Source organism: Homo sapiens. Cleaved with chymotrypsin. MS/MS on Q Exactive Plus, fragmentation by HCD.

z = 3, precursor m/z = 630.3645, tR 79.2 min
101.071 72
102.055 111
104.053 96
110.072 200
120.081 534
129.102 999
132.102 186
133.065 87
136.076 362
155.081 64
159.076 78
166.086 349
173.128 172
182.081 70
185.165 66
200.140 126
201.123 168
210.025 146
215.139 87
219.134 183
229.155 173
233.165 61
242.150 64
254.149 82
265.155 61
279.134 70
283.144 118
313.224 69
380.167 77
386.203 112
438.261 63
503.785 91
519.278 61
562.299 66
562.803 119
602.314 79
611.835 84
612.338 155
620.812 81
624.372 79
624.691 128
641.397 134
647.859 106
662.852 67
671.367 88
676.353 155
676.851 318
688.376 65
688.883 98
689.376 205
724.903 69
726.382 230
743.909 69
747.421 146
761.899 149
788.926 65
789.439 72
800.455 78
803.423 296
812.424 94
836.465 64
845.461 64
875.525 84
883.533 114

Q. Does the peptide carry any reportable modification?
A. No modification to report.

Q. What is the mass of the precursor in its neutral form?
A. 1888.072 Da, the result of (m/z minus 1.00728) times 3.

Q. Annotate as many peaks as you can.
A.
y1 +L 132.10
y2 +S 219.13
y7 747.42
y8 +K 875.53
y8++ 438.26
y9++ +M 503.79
y13++ 724.90
y14++ +Q 788.93
y15++ +L 845.46
b2 +KA 200.14
b3 +L 313.22
b6 +QTV 641.40
b8 +IE 883.53
b13++ 743.91
b14++ +I 800.46
y2-H2O 201.12
y15-H2O++ 836.47
b12-NH3++ 671.37
p-H2O+++ 624.37
p-NH3+++ 624.69
Imm-Q 101.07
Imm-E 102.06
Imm-M 104.05

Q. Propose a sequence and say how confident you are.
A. KALQTVIEMKDTKIASL 99%

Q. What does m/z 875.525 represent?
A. The ion observed at m/z 875.525 is y8. It represents the last 8 residues (KDTKIASL), charge 1+.